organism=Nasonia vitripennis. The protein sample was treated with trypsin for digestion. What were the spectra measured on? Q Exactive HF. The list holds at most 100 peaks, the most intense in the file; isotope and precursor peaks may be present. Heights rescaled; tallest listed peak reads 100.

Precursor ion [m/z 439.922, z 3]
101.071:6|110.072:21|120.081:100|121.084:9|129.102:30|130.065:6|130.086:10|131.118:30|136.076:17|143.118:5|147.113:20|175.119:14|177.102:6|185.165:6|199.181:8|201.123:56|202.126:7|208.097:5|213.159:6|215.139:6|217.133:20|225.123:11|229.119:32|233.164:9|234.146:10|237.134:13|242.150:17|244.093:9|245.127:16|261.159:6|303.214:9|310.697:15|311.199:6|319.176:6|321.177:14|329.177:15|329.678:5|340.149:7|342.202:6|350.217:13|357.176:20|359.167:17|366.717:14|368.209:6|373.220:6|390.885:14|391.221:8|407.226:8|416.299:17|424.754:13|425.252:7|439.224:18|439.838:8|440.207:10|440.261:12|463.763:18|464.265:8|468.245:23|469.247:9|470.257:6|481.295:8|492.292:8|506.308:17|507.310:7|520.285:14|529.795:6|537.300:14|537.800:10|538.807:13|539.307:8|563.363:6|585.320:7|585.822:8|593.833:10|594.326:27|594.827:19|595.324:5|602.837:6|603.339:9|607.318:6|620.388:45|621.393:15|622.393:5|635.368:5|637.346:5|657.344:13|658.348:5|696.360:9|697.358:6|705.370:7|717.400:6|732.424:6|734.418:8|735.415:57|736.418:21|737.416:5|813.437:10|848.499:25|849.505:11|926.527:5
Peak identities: immonium Q = 101.071 | immonium F = 120.081 | immonium F M+1 = 121.084 | y1-H2O = 129.102 | y1-NH3 = 130.086 | y1 = 147.113 | internal DL-CO = 201.123 | internal DL-CO M+1 = 202.126 | b2-NH3 = 225.123 | internal DL = 229.119 | internal FI-CO = 233.164 | b2 = 242.150 | internal QD = 244.093 | internal FI = 261.159 | y2 = 303.214 | y5 2+ = 310.697 | y5 2+ M+1 = 311.199 | b3-NH3 = 340.149 | internal DLL = 342.202 | b3 = 357.176 | y6 2+ = 368.209 | y3 = 416.299 | y7 2+ = 424.754 | y7 2+ M+1 = 425.252 | b4 = 470.257 | y8 2+ = 481.295 | y9 2+ = 538.807 | y9 2+ M+1 = 539.307 | y4 = 563.363 | y10-H2O 2+ = 593.833 | y10-NH3 2+ = 594.326 | y10-NH3 2+ M+1 = 594.827 | y10-NH3 2+ M+2 = 595.324 | y10 2+ = 602.837 | y10 2+ M+1 = 603.339 | y5 = 620.388 | y5 M+1 = 621.393 | y5 M+2 = 622.393 | y6-H2O = 717.400 | y6 = 735.415 | y6 M+1 = 736.418 | y6 M+2 = 737.416 | y7 = 848.499 | y7 M+1 = 849.505
Candidate: LQDLLDGFIRK - 99%
Modified residues: none; Molecular formula: C60H100N16O17; Explained intensity: 55%; From protein: Eukaryotic translation initiation factor 5 (A0A7M7QHD9); Residues: 86-96; Taxon: Nasonia vitripennis; Precursor neutral mass: 1316.744 Da; Stretches of unproven order: none
Probable second peptide in the scan: VHLVGIDIFSSK, charge 3, m/z 438.92; its peaks: y2 = 234.146 | b2 = 237.134 | y3 = 321.177 | b3 = 350.217 | y4 = 468.245 | b5 = 506.308 | y6 = 696.360 | b7 = 734.418